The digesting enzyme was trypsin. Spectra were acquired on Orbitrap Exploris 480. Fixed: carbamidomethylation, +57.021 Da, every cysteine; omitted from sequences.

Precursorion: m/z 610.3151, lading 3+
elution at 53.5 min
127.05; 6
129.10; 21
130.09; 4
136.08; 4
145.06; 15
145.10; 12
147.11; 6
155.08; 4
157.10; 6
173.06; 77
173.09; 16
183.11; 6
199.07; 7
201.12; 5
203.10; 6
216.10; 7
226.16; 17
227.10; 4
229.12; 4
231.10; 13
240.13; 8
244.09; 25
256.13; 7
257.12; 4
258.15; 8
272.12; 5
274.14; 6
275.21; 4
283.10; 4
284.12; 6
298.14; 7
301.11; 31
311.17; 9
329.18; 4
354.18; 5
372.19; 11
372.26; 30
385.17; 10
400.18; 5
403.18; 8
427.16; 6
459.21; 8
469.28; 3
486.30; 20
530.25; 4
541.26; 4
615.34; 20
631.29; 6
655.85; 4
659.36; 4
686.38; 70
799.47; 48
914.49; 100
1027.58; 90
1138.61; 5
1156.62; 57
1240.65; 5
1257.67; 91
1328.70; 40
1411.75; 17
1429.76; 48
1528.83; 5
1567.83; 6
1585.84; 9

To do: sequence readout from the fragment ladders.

Taking the precursor at m/z 610.3151 with its charge of 3+, we get a neutral mass of 1827.923 Da.

Beginning at water plus a proton (19.018), read the y ions from the C-terminus:
y1 147.11: +128.09 = K
y2 275.21: +128.10 = K
y3 372.26: +97.05 = P
y4 486.30: +114.04 = N
y5 615.34: +129.04 = E
y6 686.38: +71.04 = A
y7 799.47: +113.09 = L/I
y8 914.49: +115.02 = D
y9 1027.58: +113.09 = L/I
y10 1156.62: +129.04 = E
y11 1257.67: +101.05 = T
y12 1328.70: +71.03 = A
y13 1429.76: +101.06 = T
y14 1528.83: +99.07 = V
y15 1585.84: +57.01 = G
Beyond the last y ion, up to the whole peptide (MH+): 243.09 = possibly D + Q, or E + N, or G + W

b series, reading in from the N-terminus, initial value a proton (1.007):
b2 173.06: +172.05 = possibly D + G
b3 244.09: +71.03 = A
b4 301.11: +57.02 = G
b5 400.18: +99.07 = V

So far the sequence reads <172.05>AGVTATELDLAENPKK, with masses in place of the unread parts. Read L as L or I.

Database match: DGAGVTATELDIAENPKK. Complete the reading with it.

Gap 172.05 -> DG (172.048)
Whole peptide: calculated 1827.921 Da, measured 1827.923.

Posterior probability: 99%
Peak assignments:
- y1, 147.11
- y2, 275.21
- y3, 372.26
- y4, 486.30
- y5, 615.34
- y6, 686.38
- y7, 799.47
- y8, 914.49
- y9, 1027.58
- y10, 1156.62
- y11, 1257.67
- y12, 1328.70
- y13, 1429.76
- y14, 1528.83
- y15, 1585.84
- b2, 173.06
- b3, 244.09
- b4, 301.11
- b5, 400.18
- y1-H2O, 129.10
- y1-NH3, 130.09
- y4-NH3, 469.28
- y10-H2O, 1138.61
- y12-H2O^2, 655.85
- y13-H2O, 1411.75
- y15-H2O, 1567.83
- b4-H2O, 283.10
- a2, 145.06
- a3, 216.10
- a5, 372.19
- internal-TA-CO, 145.10
- internal-TA-H2O, 155.08
- internal-GV, 157.10
- internal-TA, 173.09
- internal-VT-H2O, 183.11
- internal-VT, 201.12
- internal-TE-CO, 203.10
- internal-PK, 226.16
- internal-LD, 229.12
- internal-TE, 231.10
- internal-GVT-H2O, 240.13
- internal-TAT-H2O, 256.13
- internal-GVT, 258.15
- internal-TAT, 274.14
- internal-AGVT, 329.18
- internal-TATE, 403.18
- internal-TELD, 459.21